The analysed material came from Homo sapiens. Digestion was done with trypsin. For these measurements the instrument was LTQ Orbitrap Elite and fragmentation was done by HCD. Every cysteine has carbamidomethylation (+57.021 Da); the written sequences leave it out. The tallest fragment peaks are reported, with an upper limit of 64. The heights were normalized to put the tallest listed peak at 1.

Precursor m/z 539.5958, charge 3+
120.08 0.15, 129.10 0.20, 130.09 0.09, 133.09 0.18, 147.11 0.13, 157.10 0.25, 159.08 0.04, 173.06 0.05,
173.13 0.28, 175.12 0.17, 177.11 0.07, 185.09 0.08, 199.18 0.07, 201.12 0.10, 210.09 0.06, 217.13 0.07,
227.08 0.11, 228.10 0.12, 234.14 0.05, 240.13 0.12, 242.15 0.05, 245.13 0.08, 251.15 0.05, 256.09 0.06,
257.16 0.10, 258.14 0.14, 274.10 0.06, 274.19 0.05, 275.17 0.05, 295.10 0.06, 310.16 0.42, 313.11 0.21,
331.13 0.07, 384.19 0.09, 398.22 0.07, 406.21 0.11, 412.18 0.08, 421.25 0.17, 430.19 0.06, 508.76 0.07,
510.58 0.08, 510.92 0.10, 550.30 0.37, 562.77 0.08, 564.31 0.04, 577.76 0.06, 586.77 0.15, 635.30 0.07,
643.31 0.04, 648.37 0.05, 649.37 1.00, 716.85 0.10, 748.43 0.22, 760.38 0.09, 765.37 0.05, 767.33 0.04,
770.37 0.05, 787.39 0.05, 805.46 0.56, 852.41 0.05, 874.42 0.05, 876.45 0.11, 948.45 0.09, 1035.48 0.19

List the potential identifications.
SPFLHSGMK[Biotin]MQK
ID confidence: probable

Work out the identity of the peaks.
ion	m/z
Imm-F	120.08
y1-H2O	129.10
y1-NH3	130.09
y1	147.11
a2	157.10
b2	185.09
y2-H2O	257.16
y2-NH3	258.14
y2	275.17
int(FLH)	398.22
y3	406.21
y11³⁺	510.58
y11³⁺ 13C	510.92
y8-H2O²⁺	577.76
y8²⁺	586.77
y9²⁺	643.31
y10²⁺	716.85
y4	760.38
y11²⁺	765.37
y6	948.45
y7	1035.48